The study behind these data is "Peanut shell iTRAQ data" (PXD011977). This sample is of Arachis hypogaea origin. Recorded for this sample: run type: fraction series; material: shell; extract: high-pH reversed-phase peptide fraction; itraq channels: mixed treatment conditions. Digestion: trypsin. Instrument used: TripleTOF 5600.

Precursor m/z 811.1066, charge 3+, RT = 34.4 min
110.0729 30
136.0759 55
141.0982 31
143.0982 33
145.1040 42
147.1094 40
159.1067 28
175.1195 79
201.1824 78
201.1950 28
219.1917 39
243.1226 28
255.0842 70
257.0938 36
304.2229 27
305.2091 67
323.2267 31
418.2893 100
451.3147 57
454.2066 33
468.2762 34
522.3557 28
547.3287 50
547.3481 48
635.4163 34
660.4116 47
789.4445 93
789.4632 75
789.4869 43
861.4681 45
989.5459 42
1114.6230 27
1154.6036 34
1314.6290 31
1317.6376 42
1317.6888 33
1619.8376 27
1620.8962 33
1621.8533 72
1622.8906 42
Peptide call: [iTRAQ8plex]-IEIEPPMQSLGAPEPLLHR
Probability: 0.90
Calculated monoisotopic mass: 2430.3248 Da
Backbone bonds with an ion: 7 of 18
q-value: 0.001
Measured neutral mass: 2430.298 Da
Peak assignments: 110.0729 H immonium, 175.1195 y1+, 305.2091 cleaved tag, 418.2893 b1+, 454.2066 internal PPMQ, 547.3481 b2+, 660.4116 b3+, 789.4632 b4+, 989.5459 y9+, 1114.6230 b7+